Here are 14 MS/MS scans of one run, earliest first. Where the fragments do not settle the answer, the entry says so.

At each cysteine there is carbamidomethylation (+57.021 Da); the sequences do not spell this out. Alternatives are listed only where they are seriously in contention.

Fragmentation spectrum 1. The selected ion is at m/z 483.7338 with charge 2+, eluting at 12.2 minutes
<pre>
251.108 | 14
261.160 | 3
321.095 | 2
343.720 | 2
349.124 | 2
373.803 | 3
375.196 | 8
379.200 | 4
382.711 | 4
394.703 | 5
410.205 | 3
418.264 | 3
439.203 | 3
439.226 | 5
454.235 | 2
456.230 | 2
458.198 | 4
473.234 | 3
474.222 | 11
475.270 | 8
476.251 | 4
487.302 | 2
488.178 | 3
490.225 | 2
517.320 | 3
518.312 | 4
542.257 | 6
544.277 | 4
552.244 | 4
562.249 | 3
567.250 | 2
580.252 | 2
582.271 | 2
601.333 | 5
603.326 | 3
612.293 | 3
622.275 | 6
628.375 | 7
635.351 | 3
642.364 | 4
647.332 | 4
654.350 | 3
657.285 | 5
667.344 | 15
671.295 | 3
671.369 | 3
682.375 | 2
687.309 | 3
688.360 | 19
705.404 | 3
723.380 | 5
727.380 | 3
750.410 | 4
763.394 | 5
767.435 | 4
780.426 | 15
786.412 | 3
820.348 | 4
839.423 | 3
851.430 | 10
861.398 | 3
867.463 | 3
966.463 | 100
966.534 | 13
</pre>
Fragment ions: 473.234 [y3] | 601.333 [y4] | 657.285 [b5] | 688.360 [y5] | 820.348 [b6] | 851.430 [y6]
Putative IDs:
1. DYSKYYK	high, 90%
Mods: none
Error: +3.7 ppm
Measured neutral mass: 965.453 Da

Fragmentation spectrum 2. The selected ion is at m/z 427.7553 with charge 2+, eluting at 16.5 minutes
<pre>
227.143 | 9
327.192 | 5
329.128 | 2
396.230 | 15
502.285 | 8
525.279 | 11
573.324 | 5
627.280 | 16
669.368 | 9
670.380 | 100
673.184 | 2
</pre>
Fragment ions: -
Putative IDs: unassigned
Measured neutral mass: 853.496 Da

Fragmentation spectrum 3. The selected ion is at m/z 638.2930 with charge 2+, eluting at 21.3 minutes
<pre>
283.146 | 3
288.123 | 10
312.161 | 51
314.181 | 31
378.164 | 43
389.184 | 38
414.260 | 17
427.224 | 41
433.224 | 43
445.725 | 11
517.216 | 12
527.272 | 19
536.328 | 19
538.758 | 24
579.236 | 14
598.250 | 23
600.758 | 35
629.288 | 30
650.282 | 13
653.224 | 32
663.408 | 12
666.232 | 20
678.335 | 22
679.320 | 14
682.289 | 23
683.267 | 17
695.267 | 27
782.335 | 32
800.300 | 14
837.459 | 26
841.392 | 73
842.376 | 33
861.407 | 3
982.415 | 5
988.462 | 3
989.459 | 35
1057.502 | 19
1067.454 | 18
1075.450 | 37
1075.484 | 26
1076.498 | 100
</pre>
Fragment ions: 288.123 [b3] | 598.250 [b5] | 629.288 [precursor-H2O²⁺] | 678.335 [y6] | 695.267 [b6-H2O] | 800.300 [b7] | 841.392 [y7] | 982.415 [b9-H2O] | 988.462 [y8] | 1057.502 [y9-H2O] | 1075.484 [y9]
Putative IDs:
1. AESFYDSTVEK	very high, 99%
Mods: none
Error: +3.7 ppm
Measured neutral mass: 1274.571 Da

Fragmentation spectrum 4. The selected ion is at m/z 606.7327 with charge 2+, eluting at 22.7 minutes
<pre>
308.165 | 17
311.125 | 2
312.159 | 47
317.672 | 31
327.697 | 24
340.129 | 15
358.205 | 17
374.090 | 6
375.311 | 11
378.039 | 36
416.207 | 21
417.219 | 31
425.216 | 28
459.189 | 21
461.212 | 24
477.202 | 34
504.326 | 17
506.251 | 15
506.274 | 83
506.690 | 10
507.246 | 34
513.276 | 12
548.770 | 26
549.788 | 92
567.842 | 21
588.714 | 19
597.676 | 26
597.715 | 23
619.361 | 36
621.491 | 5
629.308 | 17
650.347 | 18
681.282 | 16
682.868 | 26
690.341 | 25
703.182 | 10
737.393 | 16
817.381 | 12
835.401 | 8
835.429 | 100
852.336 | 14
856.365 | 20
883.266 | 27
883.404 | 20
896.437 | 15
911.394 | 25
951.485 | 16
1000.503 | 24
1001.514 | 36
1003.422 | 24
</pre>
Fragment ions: -
Putative IDs: unidentified
Measured neutral mass: 1211.451 Da

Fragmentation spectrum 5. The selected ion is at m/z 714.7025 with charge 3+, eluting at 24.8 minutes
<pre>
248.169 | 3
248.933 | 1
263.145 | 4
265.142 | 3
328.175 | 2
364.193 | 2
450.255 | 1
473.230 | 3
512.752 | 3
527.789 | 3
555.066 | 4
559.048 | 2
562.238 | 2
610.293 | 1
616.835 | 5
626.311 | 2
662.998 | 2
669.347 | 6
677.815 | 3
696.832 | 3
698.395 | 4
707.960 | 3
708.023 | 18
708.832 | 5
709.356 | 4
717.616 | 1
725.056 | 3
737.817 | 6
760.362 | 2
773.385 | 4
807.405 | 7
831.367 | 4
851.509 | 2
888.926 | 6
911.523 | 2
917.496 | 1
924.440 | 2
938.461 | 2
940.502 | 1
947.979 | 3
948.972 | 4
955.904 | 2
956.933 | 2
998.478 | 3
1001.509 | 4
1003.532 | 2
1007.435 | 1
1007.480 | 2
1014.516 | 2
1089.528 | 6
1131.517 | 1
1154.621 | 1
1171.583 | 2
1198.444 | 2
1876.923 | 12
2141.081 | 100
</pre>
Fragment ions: -
Putative IDs: no reliable match
Measured neutral mass: 2141.086 Da

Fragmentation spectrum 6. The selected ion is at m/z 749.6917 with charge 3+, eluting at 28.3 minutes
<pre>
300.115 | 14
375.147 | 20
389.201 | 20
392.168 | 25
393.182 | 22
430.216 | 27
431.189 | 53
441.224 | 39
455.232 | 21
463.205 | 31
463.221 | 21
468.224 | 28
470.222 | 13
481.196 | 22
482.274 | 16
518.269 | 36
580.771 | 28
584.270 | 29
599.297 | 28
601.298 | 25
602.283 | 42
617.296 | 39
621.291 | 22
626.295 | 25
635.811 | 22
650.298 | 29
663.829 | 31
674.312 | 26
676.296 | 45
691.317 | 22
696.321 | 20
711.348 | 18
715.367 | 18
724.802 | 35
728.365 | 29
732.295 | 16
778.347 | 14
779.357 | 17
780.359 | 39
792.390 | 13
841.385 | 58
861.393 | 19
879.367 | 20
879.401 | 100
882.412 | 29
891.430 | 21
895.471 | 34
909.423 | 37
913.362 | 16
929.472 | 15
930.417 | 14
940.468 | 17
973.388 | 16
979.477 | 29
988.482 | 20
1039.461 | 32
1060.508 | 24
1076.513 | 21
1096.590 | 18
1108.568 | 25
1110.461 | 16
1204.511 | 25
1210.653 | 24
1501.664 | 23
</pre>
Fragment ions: 375.147 [y3-NH3] | 392.168 [y3] | 430.216 [b4] | 463.205 [y4] | 626.295 [b12-H2O²⁺] | 691.317 [y6] | 778.347 [y7] | 861.393 [y8-H2O] | 879.401 [y8] | 891.430 [b8-H2O] | 909.423 [b8]
Putative IDs:
1. AVCVVHNETTTGVTSDIAGCR	high, 90%
Mods: only the fixed ones
Error: +5.0 ppm
Measured neutral mass: 2246.053 Da

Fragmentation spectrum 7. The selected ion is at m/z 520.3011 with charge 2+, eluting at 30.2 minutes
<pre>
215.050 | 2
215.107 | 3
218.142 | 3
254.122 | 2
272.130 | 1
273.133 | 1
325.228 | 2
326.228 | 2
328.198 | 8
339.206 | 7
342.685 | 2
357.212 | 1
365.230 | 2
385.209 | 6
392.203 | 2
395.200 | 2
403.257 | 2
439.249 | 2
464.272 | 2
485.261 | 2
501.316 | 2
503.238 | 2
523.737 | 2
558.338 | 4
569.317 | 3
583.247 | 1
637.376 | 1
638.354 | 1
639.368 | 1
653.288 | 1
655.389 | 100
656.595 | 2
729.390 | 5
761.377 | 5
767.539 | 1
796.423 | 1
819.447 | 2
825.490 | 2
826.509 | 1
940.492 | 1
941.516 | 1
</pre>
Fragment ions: 328.198 [y6²⁺] | 357.212 [a4] | 385.209 [b4] | 501.316 [y4] | 558.338 [y5] | 638.354 [b7] | 655.389 [y6] | 825.490 [y8]
Putative IDs:
1. VDGLPGVVQR	very high, 99%
Mods: none
Error: +5.2 ppm
Measured neutral mass: 1038.588 Da

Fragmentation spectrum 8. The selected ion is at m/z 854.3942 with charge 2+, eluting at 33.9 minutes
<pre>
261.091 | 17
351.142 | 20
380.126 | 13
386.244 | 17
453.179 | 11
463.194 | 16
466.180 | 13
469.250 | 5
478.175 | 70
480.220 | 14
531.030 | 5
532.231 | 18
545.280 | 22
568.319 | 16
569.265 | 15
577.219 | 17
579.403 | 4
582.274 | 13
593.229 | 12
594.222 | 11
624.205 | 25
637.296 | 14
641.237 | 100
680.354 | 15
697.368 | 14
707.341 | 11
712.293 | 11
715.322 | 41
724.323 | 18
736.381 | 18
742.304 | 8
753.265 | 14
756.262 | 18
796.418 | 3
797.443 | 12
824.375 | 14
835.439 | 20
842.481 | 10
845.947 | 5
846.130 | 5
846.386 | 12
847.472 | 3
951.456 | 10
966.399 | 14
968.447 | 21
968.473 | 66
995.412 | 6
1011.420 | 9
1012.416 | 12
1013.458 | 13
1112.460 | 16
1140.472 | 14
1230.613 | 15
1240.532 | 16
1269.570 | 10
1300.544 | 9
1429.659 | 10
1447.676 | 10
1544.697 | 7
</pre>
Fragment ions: -
Putative IDs: unknown
Measured neutral mass: 1706.774 Da

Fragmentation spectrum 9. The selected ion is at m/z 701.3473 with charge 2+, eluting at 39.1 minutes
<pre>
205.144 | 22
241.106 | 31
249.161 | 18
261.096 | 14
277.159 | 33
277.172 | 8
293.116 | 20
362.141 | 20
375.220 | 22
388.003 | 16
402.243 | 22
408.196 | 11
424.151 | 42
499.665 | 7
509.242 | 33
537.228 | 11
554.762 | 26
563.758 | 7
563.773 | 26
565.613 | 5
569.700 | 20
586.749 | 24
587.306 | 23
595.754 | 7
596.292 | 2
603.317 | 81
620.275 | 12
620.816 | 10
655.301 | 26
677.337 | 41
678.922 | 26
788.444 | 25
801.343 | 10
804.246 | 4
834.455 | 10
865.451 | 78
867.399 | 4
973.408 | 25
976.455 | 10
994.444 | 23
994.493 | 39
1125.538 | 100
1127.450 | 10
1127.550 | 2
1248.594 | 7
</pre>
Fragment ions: 249.161 [a2] | 277.159 [b2] | 408.196 [b3] | 424.151 [int(MEY)] | 509.242 [a4] | 537.228 [b4] | 554.762 [y9-NH3²⁺] | 603.317 [y5] | 865.451 [y7] | 994.493 [y8] | 1125.538 [y9]
Putative IDs:
1. YIMEYVTQQAR	high, 90%
Mods: none
Error: +3.0 ppm
Measured neutral mass: 1400.680 Da

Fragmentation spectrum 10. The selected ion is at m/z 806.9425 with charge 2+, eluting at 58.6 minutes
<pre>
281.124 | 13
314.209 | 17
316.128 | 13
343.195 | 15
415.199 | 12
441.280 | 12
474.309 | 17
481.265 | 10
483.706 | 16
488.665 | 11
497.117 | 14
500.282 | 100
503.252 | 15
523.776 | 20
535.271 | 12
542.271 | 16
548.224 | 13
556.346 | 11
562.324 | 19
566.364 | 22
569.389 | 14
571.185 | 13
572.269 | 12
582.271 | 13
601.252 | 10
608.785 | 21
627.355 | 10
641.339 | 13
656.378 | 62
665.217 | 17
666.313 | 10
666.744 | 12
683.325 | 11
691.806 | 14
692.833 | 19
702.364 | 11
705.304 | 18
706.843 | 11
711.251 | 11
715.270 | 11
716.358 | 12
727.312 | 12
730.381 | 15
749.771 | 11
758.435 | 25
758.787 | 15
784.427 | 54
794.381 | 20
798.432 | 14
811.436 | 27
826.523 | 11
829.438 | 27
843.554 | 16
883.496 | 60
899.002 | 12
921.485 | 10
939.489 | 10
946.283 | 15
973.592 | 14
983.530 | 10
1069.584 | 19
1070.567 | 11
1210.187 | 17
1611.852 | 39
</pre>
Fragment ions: 314.209 [b3] | 415.199 [int(EWV)] | 500.282 [y4] | 641.339 [y11-H2O²⁺] | 656.378 [y6] | 730.381 [b6] | 784.427 [y7] | 798.432 [precursor-NH3²⁺] | 811.436 [b7-H2O] | 829.438 [b7] | 883.496 [y8] | 939.489 [b8-H2O] | 1069.584 [y9]
Putative IDs:
1. VLTTEWVQGVPIDR	high, 90%
Mods: none
Error: +5.2 ppm
Measured neutral mass: 1611.870 Da

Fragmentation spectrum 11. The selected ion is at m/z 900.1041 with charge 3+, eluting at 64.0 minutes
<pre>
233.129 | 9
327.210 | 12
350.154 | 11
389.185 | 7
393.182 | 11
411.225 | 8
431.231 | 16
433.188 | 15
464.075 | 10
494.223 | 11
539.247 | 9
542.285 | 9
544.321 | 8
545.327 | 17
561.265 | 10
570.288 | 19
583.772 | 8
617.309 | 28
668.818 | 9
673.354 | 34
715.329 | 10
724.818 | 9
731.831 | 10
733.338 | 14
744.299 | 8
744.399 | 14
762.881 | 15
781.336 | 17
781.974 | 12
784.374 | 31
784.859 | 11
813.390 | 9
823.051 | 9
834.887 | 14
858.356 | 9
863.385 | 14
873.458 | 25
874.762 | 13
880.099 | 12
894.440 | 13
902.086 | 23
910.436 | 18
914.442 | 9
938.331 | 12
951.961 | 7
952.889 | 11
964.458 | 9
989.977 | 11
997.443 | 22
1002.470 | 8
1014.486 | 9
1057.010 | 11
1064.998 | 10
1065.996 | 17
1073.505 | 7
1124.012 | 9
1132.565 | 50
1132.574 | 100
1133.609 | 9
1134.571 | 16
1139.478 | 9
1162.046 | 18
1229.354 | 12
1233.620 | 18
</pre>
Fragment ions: 431.231 [y4] | 494.223 [int(TQYT)] | 544.321 [y5] | 570.288 [b5] | 617.309 [y11²⁺] | 673.354 [y6] | 744.399 [y7] | 762.881 [y13²⁺] | 813.390 [y14²⁺] | 894.440 [precursor-NH3³⁺] | 910.436 [b8] | 1064.998 [y18²⁺] | 1073.505 [b9] | 1132.574 [y10] | 1233.620 [y11]
Putative IDs:
1. NVLENPGWYTQYTPYQAEIAQGR	high, 90%
Mods: none
Error: +3.0 ppm
Measured neutral mass: 2697.290 Da

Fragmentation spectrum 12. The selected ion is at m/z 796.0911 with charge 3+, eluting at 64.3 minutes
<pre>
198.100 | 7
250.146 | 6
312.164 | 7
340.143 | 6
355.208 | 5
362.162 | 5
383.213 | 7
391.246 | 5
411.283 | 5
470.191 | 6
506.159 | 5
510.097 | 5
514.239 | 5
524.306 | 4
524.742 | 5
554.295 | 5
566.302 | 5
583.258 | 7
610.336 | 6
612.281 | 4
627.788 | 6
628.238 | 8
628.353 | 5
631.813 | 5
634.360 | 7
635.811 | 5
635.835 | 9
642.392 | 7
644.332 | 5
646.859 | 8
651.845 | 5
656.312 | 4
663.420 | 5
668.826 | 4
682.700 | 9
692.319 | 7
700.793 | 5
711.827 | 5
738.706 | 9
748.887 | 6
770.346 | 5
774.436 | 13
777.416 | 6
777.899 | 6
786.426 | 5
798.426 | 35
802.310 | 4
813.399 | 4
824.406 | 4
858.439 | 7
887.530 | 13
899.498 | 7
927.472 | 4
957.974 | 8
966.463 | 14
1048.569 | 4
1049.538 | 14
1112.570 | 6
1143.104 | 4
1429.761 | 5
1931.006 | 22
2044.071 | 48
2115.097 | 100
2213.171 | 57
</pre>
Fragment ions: 642.392 [y6-H2O] | 646.859 [y11²⁺] | 668.826 [b12²⁺] | 774.436 [y7] | 887.530 [y8] | 1049.538 [y18-NH3²⁺] | 1143.104 [y20²⁺] | 1429.761 [y12] | 1931.006 [y16] | 2044.071 [y17] | 2115.097 [y18]
Putative IDs:
1. TAVALDCILHQNYLNGLTNKK	high, 90%
Mods: only the fixed ones
Error: +1.7 ppm
Measured neutral mass: 2385.251 Da

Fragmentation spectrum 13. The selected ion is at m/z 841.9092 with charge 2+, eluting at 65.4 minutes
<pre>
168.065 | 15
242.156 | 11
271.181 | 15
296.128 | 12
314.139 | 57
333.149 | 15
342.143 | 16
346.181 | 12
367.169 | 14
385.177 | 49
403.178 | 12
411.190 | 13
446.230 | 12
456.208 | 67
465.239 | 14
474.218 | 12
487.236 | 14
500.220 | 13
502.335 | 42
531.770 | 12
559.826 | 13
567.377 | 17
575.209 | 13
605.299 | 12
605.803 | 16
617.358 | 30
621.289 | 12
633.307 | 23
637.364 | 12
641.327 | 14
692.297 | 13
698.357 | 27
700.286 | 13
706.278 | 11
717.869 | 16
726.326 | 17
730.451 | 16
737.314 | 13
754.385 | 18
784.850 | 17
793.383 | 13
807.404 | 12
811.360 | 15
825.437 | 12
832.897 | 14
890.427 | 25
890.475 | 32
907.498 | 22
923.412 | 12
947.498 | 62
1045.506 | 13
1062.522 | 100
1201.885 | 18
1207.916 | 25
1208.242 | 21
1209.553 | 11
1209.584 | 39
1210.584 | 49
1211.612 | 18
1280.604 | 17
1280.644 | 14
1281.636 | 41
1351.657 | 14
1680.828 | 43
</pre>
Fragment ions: 271.181 [y2-NH3] | 314.139 [b3-H2O] | 385.177 [b4-H2O] | 403.178 [b4] | 456.208 [b5-H2O] | 465.239 [y8-H2O²⁺] | 474.218 [b5] | 502.335 [y4] | 531.770 [y9²⁺] | 605.299 [y10²⁺] | 605.803 [y10²⁺ 13C] | 617.358 [y5] | 621.289 [b6] | 717.869 [y13-H2O²⁺] | 730.451 [y6] | 832.897 [precursor-H2O²⁺] | 890.475 [y7] | 947.498 [y8] | 1045.506 [y9-NH3] | 1062.522 [y9] | 1209.584 [y10] | 1210.584 [y10 13C] | 1280.644 [y11] | 1351.657 [y12]
Putative IDs:
1. ETTAAFDGCLDTLLR	very high, 99%
Mods: only the fixed ones
Error: +3.4 ppm
Measured neutral mass: 1681.804 Da

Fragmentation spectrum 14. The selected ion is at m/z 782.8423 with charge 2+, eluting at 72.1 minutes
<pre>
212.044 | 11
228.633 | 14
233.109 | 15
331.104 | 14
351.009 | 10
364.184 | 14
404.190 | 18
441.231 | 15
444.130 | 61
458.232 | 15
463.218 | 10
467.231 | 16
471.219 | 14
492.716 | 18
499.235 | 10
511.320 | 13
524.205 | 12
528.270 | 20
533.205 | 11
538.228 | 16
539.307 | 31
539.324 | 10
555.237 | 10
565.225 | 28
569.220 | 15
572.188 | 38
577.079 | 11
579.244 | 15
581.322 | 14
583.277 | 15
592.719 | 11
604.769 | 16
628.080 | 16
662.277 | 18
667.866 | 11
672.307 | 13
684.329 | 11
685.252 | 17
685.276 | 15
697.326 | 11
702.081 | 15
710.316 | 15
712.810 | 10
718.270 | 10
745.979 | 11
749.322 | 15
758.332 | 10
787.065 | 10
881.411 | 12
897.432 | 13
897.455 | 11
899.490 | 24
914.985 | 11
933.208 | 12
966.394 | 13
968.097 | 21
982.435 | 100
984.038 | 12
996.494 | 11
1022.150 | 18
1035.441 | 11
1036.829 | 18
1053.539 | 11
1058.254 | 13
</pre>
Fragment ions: -
Putative IDs: unassigned
Measured neutral mass: 1563.670 Da

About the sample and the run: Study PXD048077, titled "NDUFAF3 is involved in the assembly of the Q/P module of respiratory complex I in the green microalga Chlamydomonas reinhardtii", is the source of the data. The sample was taken from Chlamydomonas reinhardtii. Conditions of this sample: material: purified mitochondria; extract: immunoprecipitation eluate. The sample was digested using trypsin. The data come from Q Exactive.